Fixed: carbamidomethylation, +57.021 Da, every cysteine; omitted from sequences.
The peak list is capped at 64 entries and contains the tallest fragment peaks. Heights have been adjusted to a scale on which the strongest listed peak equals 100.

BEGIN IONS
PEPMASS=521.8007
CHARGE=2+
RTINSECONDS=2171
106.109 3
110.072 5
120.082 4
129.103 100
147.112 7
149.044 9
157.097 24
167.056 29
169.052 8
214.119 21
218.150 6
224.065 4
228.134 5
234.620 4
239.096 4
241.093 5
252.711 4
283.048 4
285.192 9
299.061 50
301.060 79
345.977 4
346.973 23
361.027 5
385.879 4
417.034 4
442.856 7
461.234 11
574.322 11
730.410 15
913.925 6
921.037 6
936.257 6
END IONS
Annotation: y1 at 147.112; y2 at 218.150; y4 at 461.234; y5 at 574.322; y7 at 730.410; b2 at 157.097; b3 at 214.119; a2 at 129.103
Peptide: GVGVGVINEAK
Match confidence: almost certain
Modifications: none
Monoisotopic mass: 1041.5819 Da
Bonds covered: 7 of 10
Measured neutral mass: 1041.587 Da

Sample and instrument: Sample conditions: material: cell pellet. Enzyme: trypsin. MS instrument: Q Exactive.